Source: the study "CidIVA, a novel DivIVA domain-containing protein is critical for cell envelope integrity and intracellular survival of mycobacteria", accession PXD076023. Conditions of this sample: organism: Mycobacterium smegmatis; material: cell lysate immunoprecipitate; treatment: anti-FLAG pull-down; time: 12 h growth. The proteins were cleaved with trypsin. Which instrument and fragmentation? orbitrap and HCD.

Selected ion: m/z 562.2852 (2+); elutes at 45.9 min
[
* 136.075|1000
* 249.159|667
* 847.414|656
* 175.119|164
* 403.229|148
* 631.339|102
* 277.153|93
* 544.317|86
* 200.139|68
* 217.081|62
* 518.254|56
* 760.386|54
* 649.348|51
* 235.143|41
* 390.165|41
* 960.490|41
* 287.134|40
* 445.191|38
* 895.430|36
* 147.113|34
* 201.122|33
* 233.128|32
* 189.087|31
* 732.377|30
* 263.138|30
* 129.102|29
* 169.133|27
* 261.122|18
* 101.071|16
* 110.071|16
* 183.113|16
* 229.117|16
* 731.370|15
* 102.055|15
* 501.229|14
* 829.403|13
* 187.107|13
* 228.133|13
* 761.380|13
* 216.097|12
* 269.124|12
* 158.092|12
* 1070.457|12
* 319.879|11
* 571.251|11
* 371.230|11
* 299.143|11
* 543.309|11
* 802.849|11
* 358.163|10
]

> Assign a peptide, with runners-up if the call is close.
YISQ(deam)IDVER
Match probability: 0.99

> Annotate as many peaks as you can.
[(175.119, "y1 +R"), (403.229, "y3 +VE"), (518.254, "y4 +D"), (631.339, "y5 +I"), (760.386, "y6 +Q(deam)"), (847.414, "y7 +S"), (960.490, "y8 +I"), (277.153, "b2 +YI"), (158.092, "y1-NH3"), (287.134, "y2-NH3"), (501.229, "y4-NH3"), (829.403, "y7-H2O"), (249.159, "a2"), (183.113, "int. IS-H2O"), (189.087, "int. SQ(deam)-CO"), (201.122, "int. IS"), (217.081, "int. SQ(deam)"), (229.117, "int. ID"), (445.191, "int. SQ(deam)ID"), (102.055, "imm. E"), (136.075, "imm. Y")]

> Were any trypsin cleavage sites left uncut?
No missed sites.

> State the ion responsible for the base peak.
It is imm. Y at m/z 136.075: the immonium ion of tyrosine.

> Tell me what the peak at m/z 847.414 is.
Peak m/z 847.414 -> y7: the last 7 residues (SQIDVER), charge 1+.

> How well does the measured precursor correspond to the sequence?
m/z (calc) = 562.2851; error = +0.1 ppm.